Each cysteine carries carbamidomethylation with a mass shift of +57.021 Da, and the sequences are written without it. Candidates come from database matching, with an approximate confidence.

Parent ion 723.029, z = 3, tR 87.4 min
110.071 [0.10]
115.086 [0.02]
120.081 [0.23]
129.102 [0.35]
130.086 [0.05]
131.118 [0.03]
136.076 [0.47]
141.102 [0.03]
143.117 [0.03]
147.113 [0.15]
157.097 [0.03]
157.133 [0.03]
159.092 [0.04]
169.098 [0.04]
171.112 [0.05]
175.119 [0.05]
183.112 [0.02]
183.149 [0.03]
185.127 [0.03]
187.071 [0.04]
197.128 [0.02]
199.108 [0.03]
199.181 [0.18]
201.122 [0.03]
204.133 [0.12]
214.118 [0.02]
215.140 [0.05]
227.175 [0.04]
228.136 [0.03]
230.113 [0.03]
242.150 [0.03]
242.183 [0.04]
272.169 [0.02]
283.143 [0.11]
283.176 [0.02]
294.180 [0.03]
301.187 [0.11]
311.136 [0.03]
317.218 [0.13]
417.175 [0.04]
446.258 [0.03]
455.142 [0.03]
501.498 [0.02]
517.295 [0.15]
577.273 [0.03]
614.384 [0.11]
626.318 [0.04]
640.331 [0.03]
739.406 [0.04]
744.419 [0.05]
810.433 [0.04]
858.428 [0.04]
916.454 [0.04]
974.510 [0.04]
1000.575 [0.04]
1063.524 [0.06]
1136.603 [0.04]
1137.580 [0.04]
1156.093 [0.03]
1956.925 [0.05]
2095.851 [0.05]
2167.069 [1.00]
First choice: (pyro)-QFLKPDFGYNTENIAELGK - 90%
Formula: C100H147N23O31; Theoretical neutral mass: 2166.0633 Da; Share of listed intensity explained: 58%; Cleavages seen: 8 of 18; Protein match: Apolipophorins (LOC408961, A0A7M7SQ18); Protein positions: 2426-2444; Protein's organism: Apis mellifera; Order taken from the database: Q1-G8, Y9-N10, T11-E12, N13-I14
Annotation: {"imm(F)": 120.081, "y1-H2O": 129.102, "y1-NH3": 130.086, "imm(Y)": 136.076, "y1": 147.113, "y2": 204.133, "y3": 317.218, "int(PDFG)": 417.175, "y4": 446.258, "y5": 517.295, "y11^2": 626.318, "y7": 744.419, "b8": 916.454, "y9": 974.510, "parent": 2167.069}

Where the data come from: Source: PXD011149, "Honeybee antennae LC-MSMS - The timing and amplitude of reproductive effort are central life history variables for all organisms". The sample was taken from Apis mellifera. The study asks why honey bees selected for royal jelly production raise far more queens, focusing on sensory differences in nurse bees. Antennal proteomes of nurse bees from unselected Italian bees and royal jelly bees (3 colonies each) were compared by label-free quantification. Enzyme: trypsin. The mass spectrometer was Q Exactive.